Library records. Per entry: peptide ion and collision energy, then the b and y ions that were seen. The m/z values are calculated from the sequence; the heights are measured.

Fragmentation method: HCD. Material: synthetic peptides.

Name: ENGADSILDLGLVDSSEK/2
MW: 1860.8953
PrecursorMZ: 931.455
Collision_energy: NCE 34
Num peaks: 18
147.113 43 y1
244.093 43 b2
276.155 14 y2
301.114 28 b3
363.187 31 y3
450.219 86 y4
565.246 84 y5
574.210 7 b6
664.315 58 y6
687.294 6 b7
777.399 21 y7
834.420 94 y8
947.504 72 y9
1062.531 69 y10
1175.615 100 y11
1288.699 21 y12
1375.731 19 y13
1490.758 9 y14

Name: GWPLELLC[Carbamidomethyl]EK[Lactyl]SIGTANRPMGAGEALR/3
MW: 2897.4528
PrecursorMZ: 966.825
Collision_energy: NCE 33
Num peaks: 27
175.119 31 y1
244.108 63 b2
288.203 2 y2
341.161 21 b3
359.240 20 y3
451.232 2 y9^2+
454.245 3 b4
529.282 4 y10^2+
545.304 5 y5
583.287 14 b5
586.304 5 y11^2+
616.341 2 y6
621.822 11 y12^2+
672.346 12 y13^2+
673.363 7 y7
696.372 14 b6
700.857 64 y14^2+
757.399 29 y15^2+
800.915 72 y16^2+
809.456 5 b7
900.973 83 y17^2+
901.456 100 y9
965.494 77 y18^2+
1057.557 3 y10
1113.556 2 b19^2+
1171.600 2 y11
1328.183 2 y24^2+

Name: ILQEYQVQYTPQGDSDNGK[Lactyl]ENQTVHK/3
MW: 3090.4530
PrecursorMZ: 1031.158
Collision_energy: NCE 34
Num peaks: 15
147.113 20 y1
227.175 23 b2
284.172 53 y2
355.234 38 b3
484.277 31 b4
647.340 27 b5
726.389 24 y6
855.432 24 y7
913.419 100 y16^2+
963.943 37 y17^2+
1112.569 25 y9
1226.612 31 y10
1428.671 27 y12
1600.720 22 y14
1825.831 29 y16

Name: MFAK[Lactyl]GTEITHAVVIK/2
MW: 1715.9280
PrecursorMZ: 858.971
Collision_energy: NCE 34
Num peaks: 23
147.113 52 y1
260.197 41 y2
279.116 58 b2
350.153 28 b3
359.265 24 y3
458.334 9 y4
529.371 8 y5
584.340 7 y11^2+
630.308 10 b11^2+
666.430 21 y6
684.398 12 y12^2+
719.917 11 y13^2+
767.477 19 y7
793.451 11 y14^2+
880.561 16 y8
1009.604 9 y9
1110.652 16 y10
1167.673 100 y11
1259.609 17 b11
1358.677 15 b12
1367.789 22 y12
1438.826 17 y13
1457.746 8 b13